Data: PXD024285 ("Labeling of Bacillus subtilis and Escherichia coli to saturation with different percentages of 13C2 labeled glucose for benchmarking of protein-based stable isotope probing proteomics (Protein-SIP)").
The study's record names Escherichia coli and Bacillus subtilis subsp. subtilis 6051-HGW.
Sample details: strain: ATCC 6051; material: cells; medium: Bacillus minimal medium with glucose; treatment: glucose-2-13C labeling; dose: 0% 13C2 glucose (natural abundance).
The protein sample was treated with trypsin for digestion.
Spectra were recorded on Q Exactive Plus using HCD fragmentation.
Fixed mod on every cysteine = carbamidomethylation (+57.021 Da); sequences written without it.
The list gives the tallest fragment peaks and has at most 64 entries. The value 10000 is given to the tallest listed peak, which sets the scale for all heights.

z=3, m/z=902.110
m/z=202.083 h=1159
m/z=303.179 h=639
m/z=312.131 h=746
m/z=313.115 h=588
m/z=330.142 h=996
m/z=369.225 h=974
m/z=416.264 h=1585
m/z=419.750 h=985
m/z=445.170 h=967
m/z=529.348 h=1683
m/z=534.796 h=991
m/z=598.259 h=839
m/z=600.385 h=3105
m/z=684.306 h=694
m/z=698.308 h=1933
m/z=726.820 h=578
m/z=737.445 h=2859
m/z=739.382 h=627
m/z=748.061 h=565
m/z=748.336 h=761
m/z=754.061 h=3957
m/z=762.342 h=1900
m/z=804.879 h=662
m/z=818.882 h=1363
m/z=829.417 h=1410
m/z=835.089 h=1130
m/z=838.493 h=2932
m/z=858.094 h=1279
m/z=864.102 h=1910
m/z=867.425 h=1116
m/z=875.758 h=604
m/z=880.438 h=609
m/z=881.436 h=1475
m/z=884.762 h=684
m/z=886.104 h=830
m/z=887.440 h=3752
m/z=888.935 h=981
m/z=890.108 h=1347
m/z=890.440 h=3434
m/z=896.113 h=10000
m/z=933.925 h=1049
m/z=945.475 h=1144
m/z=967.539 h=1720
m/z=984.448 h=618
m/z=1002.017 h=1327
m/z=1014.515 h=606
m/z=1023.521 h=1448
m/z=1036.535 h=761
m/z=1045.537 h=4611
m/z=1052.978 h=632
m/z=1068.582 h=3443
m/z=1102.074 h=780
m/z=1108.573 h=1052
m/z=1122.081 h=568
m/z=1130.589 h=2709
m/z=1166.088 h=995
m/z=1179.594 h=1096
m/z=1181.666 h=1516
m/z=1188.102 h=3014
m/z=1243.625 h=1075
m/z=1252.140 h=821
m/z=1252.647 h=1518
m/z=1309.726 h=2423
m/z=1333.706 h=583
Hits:
1) NSQDGISLIQTAEGALTETHAILQR with a calcium ion in place of two protons (+37.947 Da) (unlocalised) [0.90]
From protein: Flagellin (hag, P02968); Position in protein: 65-89; Protein's organism: Bacillus subtilis; Measured neutral mass: 2703.308 Da
Ion assignments:
202.083: b2
303.179: y2
312.131: b3-H2O
313.115: b3-NH3
330.142: b3
369.225: y6++
416.264: y3
419.750: y7++
445.170: b4
529.348: y4
534.796: y9++
600.385: y5
737.445: y6
835.089: y23+++
838.493: y7
864.102: y24+++
888.935: y16++
896.113: precursor-H2O+++
945.475: y17++
967.539: y8
1002.017: y18++
1036.535: y19-H2O++
1045.537: y19++
1052.978: b20++
1068.582: y9
1102.074: y20++
1122.081: y21-NH3++
1130.589: y21++
1179.594: y22-NH3++
1181.666: y10
1188.102: y22++
1243.625: y23-NH3++
1252.140: y23++
1252.647: y23++ iso1
1309.726: y12